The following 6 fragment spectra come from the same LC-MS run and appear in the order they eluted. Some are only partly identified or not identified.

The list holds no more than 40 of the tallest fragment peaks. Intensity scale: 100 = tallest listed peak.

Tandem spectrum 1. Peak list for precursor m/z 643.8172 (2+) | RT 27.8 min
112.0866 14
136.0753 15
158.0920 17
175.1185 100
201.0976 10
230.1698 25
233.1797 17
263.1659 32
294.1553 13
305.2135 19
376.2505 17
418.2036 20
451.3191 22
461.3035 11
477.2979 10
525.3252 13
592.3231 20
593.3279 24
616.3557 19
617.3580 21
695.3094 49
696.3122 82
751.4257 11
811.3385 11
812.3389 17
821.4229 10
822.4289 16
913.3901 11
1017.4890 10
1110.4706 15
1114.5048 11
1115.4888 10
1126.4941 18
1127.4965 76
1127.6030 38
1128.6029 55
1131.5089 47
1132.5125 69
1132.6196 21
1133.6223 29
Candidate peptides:
1. [+304.2071]-ATN[+0.9840]YNAGDR	99%
Formula: C47[13C]7H84N14[15N]2O20
Mass error: -1.9 ppm
Ion assignments: 112.09: immonium R-17 | 136.08: immonium Y | 158.09: y1-17 | 175.12: y1 | 305.21: tag ion | 376.25: b1 | 418.20: y4 | 477.30: b2 | 592.32: b3 | 695.31: y6

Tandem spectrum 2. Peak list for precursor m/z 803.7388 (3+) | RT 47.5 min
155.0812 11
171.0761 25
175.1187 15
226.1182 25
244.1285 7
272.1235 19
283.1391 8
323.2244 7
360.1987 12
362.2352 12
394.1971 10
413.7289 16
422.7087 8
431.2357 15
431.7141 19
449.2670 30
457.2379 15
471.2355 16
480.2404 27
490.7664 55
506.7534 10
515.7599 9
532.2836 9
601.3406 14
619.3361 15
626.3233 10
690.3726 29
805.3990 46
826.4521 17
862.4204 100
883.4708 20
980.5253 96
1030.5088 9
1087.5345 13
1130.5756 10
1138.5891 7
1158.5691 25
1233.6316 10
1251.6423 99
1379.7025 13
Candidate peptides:
1. [+304.2071]-GSP[+15.9949]GADGPAGAP[+15.9949]GTPGPQGIAGQR	75%
Ion assignments: 155.08: int. GP | 171.08: int. P[+15.9949]G | 175.12: y1 | 226.12: int. PQ | 272.12: int. P[+15.9949]GT | 283.14: int. GPQ | 360.20: y3 | 362.24: b1 | 413.73: y8^2 | 431.24: y4 | 449.27: b2 | 490.77: y10^2 | 532.28: y11-18^2 | 601.34: y6 | 619.34: b4 | 626.32: y13^2 | 690.37: b5 | 805.40: b6 | 826.45: y8 | 862.42: b7 | 883.47: y9 | 980.53: y10 | 1030.51: b9 | 1087.53: b10 | 1130.58: a11 | 1138.59: y12 | 1158.57: b11 | 1233.63: y13-18 | 1251.64: y13 | 1379.70: y15

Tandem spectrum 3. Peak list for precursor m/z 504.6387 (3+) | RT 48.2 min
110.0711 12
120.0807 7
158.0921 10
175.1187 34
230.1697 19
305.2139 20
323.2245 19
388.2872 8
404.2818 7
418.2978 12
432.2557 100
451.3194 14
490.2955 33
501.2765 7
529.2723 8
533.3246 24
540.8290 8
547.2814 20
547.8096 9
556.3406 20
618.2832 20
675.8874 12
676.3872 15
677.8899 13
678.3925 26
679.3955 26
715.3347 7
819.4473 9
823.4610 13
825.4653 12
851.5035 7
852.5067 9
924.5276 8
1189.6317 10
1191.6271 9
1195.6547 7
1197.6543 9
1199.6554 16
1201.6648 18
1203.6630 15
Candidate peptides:
1. [+304.2071]-LN[+0.9840]K[+304.2071]DGSLR	99%
Formula: C53[13C]14H116N14[15N]4O20
Mass error: -1.4 ppm
Ion assignments: 158.09: y1-17 | 175.12: y1 | 305.21: tag ion | 418.30: b1 | 432.26: y4 | 490.30: y6^2 | 529.27: y5-18 | 533.32: b2 | 540.83: b4^2 | 547.28: y5 | 547.81: y7^2

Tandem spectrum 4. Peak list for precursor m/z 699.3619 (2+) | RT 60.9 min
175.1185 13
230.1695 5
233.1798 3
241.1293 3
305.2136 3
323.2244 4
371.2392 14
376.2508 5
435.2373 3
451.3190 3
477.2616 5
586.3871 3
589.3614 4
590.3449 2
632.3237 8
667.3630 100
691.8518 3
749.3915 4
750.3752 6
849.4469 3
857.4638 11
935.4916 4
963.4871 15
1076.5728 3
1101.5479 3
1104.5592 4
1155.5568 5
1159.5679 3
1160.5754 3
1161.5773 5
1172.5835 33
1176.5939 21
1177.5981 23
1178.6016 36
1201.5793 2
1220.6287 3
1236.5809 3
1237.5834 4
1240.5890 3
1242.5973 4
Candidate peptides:
1. [+304.2071]-GN[+0.9840]LC[+57.0215]VNLM[+15.9949]R	85%
Formula: C51[13C]7H101N15[15N]2O18S2
Mass error: -2.5 ppm
Ion assignments: 175.12: y1 | 305.21: tag ion | 371.24: y3-64 | 435.24: y3 | 477.26: b2 | 590.34: b3 | 667.36: precursor-64^2 | 750.38: b4 | 849.45: b5 | 857.46: y7-64 | 935.49: a6 | 963.49: b6 | 1076.57: b7

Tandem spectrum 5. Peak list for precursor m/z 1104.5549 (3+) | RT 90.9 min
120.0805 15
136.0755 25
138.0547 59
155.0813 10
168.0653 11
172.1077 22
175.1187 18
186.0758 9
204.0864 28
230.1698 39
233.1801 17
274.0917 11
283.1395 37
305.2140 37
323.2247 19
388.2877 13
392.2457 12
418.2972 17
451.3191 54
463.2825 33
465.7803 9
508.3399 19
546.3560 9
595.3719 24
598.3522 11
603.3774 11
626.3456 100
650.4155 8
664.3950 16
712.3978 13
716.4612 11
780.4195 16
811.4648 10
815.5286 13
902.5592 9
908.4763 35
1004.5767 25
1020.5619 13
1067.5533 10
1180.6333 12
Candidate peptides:
1. [+304.2071]-TGPC[+57.0215]FTVISNQM[+15.9949]C[+57.0215]QGQLSGIVC[+57.0215]TK[+304.2071] via the M+1 peak	85%
Formula: C127[13C]14H234N34[15N]4O44S4
Ion assignments: 120.08: immonium F | 305.21: tag ion | 451.32: y1 | 463.28: b2 | 712.40: y3 | 811.46: y4 | 1067.55: b7 | 1180.63: b8

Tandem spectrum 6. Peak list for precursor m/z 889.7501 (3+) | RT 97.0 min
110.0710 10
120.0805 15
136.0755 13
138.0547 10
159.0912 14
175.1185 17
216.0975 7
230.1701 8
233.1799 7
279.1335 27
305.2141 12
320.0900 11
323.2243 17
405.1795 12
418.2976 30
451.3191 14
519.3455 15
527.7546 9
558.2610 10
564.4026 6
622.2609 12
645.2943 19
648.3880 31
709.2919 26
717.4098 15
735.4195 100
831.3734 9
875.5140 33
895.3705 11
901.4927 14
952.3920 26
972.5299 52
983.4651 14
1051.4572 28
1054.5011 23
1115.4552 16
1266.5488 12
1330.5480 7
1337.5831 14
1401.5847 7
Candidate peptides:
1. [+304.2071]-LTESPC[+47.9847]ALVASQYGWSGNM[+15.9949]ER	90%
Formula: C106[13C]7H176N28[15N]2O40S2
Mass error: +0.3 ppm
Ion assignments: 136.08: immonium Y | 159.09: immonium W | 175.12: y1 | 216.10: int. SQ | 305.21: tag ion | 320.09: int. PC[+47.9847]A | 418.30: b1 | 519.35: b2 | 558.26: y5-64 | 622.26: y5 | 645.29: y6-64 | 648.39: b3 | 709.29: y6 | 717.41: b4-18 | 735.42: b4 | 831.37: y7-64 | 895.37: y7 | 952.39: y8 | 983.47: b6 | 1051.46: y9-64 | 1054.50: b7 | 1115.46: y9 | 1266.55: y11-64 | 1330.55: y11 | 1337.58: y12-64 | 1401.58: y12

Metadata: The sample was prepared from Homo sapiens. Enzyme used for proteolysis: trypsin. The instrument in this experiment was Orbitrap Exploris 480; ions were fragmented by HCD.